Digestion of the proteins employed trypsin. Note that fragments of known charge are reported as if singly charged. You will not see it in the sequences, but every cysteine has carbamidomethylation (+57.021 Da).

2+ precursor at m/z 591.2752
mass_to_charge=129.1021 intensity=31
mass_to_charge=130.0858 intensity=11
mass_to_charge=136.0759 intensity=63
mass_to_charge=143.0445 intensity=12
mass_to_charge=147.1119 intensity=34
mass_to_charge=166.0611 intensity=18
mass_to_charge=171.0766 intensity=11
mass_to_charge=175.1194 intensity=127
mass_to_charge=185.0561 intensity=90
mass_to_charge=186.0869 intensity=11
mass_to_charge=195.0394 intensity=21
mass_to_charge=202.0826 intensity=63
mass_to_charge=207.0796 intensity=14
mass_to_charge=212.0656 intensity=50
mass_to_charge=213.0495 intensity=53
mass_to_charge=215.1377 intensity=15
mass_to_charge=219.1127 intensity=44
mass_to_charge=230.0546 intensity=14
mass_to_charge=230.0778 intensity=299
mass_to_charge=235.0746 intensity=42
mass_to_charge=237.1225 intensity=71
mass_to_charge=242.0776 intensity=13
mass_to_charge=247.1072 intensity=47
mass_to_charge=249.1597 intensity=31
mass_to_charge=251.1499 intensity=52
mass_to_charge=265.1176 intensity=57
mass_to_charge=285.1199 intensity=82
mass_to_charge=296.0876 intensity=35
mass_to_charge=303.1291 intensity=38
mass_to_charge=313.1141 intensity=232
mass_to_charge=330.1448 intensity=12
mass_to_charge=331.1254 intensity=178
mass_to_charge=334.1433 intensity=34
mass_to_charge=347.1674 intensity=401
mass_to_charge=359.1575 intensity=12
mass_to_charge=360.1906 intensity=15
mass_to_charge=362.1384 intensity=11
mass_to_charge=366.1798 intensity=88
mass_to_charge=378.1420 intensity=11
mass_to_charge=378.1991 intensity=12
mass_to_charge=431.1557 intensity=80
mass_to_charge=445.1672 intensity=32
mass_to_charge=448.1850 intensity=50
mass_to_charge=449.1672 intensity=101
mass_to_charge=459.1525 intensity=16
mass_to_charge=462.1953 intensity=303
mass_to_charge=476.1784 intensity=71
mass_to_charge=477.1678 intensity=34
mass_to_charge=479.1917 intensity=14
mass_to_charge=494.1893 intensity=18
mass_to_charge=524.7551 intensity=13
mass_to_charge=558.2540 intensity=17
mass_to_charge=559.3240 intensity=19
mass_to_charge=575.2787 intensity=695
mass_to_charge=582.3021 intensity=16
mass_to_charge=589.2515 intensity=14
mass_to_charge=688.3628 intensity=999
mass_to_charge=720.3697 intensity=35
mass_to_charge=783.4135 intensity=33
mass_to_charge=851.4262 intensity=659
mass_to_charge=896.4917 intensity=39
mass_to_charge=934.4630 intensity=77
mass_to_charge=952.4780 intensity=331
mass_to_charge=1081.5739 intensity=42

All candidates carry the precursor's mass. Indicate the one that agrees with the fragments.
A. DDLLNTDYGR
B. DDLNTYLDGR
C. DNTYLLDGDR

Option C, DNTYLLDGDR.

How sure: 0.99
Annotated peaks:
y1: 175.12
y3: 347.17
y4: 462.20
y5: 575.28
y6: 688.36
y7: 851.43
y8: 952.48
b2: 230.08
b3: 331.13
b4: 494.19
y3-NH3: 330.14
y4-NH3: 445.17
y5-NH3: 558.25
y8-H2O: 934.46
y9-H2O 2+: 524.76
b2-H2O: 212.07
b2-NH3: 213.05
b3-H2O: 313.11
b4-H2O: 476.18
b4-NH3: 477.17
a2: 202.08
a3: 303.13
int. TY-CO: 237.12
int. TY-H2O: 247.11
int. TY: 265.12
immonium Y: 136.08